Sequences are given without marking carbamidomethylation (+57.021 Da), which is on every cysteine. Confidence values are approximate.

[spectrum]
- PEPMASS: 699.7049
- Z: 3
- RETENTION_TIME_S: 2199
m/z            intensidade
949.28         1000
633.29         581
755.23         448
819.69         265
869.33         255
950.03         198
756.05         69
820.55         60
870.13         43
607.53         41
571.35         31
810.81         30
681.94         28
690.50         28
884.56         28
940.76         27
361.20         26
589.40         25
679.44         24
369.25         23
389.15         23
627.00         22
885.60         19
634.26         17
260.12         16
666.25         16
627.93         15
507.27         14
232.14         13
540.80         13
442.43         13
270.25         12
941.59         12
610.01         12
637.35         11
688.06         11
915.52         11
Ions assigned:
* 884.56 = y8
* 755.23 = y14 2+
* 819.69 = y15 2+ +E
* 869.33 = y16 2+ +V
* 949.28 = y17 2+ +C
* 633.29 = y17 3+
* 361.20 = b3 +TVC
* 589.40 = b5 +VE
* 607.53 = b11 2+
* 571.35 = b5-H2O
* 885.60 = y8 isotope
Assignment: TVCVEPGSNRLPEALVVEK
Confidence in the match: 0.90
Monoisotopic mass: 2096.0936 Da | Precursor error: -0.3 ppm | Explained intensity: 78% | Protein match: Ribosomal protein L11, putative (30M24.135, Q586R9) | Protein's organism: Trypanosoma brucei | Measured neutral mass: 2096.093 Da | Residues whose order the peaks leave open: T1-V2, P6-L11, P12-K19

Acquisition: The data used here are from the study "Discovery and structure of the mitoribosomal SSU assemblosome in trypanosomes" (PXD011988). The sample originates from Trypanosoma brucei brucei TREU927. Sample conditions: strain: TREU927; material: affinity-purified mitoribosomal small subunit assembly intermediate. Digestion was done with trypsin. These spectra were measured on LTQ Orbitrap Elite. Fragment m/z values are accurate only to about 0.5.